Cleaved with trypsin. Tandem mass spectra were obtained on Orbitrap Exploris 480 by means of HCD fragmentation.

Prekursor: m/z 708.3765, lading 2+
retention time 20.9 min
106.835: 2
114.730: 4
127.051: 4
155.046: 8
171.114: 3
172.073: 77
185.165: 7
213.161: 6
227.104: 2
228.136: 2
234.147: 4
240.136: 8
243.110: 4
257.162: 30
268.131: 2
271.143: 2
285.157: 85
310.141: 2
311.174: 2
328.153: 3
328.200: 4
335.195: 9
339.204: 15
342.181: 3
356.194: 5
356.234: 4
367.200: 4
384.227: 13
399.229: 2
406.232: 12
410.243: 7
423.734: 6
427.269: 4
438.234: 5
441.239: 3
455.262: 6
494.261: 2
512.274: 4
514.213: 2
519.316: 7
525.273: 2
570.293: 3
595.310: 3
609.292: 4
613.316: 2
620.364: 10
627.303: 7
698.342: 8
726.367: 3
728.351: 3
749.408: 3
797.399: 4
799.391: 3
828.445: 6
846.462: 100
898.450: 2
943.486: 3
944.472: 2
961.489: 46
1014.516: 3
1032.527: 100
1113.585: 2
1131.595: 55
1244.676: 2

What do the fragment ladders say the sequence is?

Precursor m/z = 708.3765, charge = 2+, neutral mass = 1414.738 Da.

From the C-terminus, the y series, with water plus one proton (19.018) as its origin:
y2 234.147: +215.129 = a gap that may be K + S (this step gives no order)
y3 335.195: +101.048 = T
y4 406.232: +71.037 = A
y5 519.316: +113.084 = L/I
y6 620.364: +101.048 = T
y7 749.408: +129.044 = E
y8 846.462: +97.054 = P
y9 961.489: +115.027 = D
y10 1032.527: +71.038 = A
y11 1131.595: +99.068 = V
y12 1244.676: +113.081 = L/I
Remaining mass between the last y ion and MH+: 171.07 = a gap that may be G + N (this step gives no order)

Reading from the N-terminal end, the b series starts at a proton (1.007):
b2 172.073: +171.066 = a gap that may be G + N (this step gives no order)
b3 285.157: +113.084 = L/I
b4 384.227: +99.070 = V
b5 455.262: +71.035 = A
b6 570.293: +115.031 = D

Combined: [171.066]LVADPETLAT[215.129]. These steps give only the mass of each gap. L is written for L/I.

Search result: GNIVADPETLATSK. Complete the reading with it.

171.066: GN, 171.064 by calculation
215.129: SK, 215.127 by calculation
The whole peptide comes to 1414.730 Da, against 1414.738 measured.

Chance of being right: 99%
Marked peaks: y8 at 846.46, y10 at 1032.53, b3 at 285.16, b2 at 172.07, y11 at 1131.60, y9 at 961.49, a3 at 257.16, b4 at 384.23, y4 at 406.23, y6 at 620.36, y3 at 335.20, b2-NH3 at 155.05, int(IV-CO) at 185.17, y5 at 519.32, int(IV) at 213.16, y8 2+ at 423.73, y8-H2O at 828.45, b5 at 455.26, b5-NH3 at 438.23, a4 at 356.23, b4-NH3 at 367.20, y2 at 234.15, int(PETLA) at 512.27, a5 at 427.27, b6 at 570.29, y10-H2O at 1014.52, y7 at 749.41, int(PET) at 328.15, int(VA) at 171.11, y9-H2O at 943.49, int(PETL) at 441.24, int(PET-H2O) at 310.14, y11-H2O at 1113.59, int(NI) at 228.14, y12 at 1244.68, b3-NH3 at 268.13, int(PE) at 227.10